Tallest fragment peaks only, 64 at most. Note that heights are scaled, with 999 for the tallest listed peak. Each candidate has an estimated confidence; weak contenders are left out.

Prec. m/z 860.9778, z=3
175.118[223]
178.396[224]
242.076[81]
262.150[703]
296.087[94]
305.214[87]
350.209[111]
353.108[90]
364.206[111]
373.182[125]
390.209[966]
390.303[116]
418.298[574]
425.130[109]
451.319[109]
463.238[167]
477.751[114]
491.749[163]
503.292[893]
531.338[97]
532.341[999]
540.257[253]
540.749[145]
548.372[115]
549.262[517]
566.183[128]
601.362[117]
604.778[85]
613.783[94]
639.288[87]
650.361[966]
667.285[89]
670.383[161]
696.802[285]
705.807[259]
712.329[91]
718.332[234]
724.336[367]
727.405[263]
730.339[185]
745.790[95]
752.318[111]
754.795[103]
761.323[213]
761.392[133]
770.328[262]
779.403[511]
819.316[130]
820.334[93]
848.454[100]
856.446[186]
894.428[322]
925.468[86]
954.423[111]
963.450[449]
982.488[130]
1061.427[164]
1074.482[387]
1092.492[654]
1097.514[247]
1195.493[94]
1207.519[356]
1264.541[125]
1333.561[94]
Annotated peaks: [(532.341, "b2"), (390.209, "y3"), (650.361, "y5"), (503.292, "y4"), (262.150, "y2"), (1092.492, "y9-H3PO4"), (418.298, "b1"), (779.403, "y6"), (963.450, "y8-H3PO4"), (1207.519, "y10-H3PO4"), (894.428, "y7"), (175.118, "y1"), (1061.427, "y8"), (761.392, "y6-H2O"), (373.182, "y3-NH3"), (1264.541, "y11-H3PO4"), (601.362, "b3-H3PO4"), (390.303, "a1"), (954.423, "b6-H3PO4"), (305.214, "whole tag")]
Leading candidate: (+304.21)-INS(+79.97)S(+79.97)GES(+79.97)GDES(+79.97)DEFLQSR [high]
Modified residues: a TMTpro tag on the N-terminus, phosphorylation on S3, phosphorylation on S4, phosphorylation on S7 and phosphorylation on S11; Formula: C86[13C]7H150N24[15N]2O51P4; Mass error: +1.8 ppm; Share of listed intensity explained: 55%; Source protein: Eukaryotic translation initiation factor 5B (EIF5B, O60841); Taxon: Homo sapiens

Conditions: The sample was taken from Homo sapiens. Experimental condition: extract: phosphopeptide enrichment (Fe-NTA). The protease used was trypsin. Setup: Orbitrap Fusion Lumos, HCD.